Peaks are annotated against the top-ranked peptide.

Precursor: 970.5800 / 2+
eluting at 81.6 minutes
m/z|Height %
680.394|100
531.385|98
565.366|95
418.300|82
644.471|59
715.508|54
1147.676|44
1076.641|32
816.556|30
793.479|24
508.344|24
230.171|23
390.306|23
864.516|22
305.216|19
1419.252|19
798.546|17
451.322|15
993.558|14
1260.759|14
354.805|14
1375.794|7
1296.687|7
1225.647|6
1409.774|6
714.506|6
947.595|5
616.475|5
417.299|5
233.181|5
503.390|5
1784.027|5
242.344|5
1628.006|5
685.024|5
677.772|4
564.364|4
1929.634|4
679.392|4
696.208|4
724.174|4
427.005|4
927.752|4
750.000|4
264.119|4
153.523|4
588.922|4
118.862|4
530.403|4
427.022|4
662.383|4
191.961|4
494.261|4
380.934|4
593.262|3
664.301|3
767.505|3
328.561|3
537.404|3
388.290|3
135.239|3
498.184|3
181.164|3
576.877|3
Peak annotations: 451.322 y1; 565.366 y2; 680.394 y3; 793.479 y4; 864.516 y5; 1076.641 b9; 1147.676 b10; 1260.759 b11; 1375.794 b12; 662.383 y3-H2O; 305.216 whole tag
Best hit: [TMTpro]-ALSSGASVVAIDNK[TMTpro]
Match confidence: moderate
Close rivals: [TMTpro]-LASSGASVVAIDNK[TMTpro], very low

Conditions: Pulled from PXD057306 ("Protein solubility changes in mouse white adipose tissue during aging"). The biological material was derived from Mus musculus. Sample details: run type: fraction series; material: white adipose tissue; fraction: basic pH reverse phase fraction 12. The proteins had been digested by trypsin. Data were collected with HCD fragmentation on Q Exactive HF.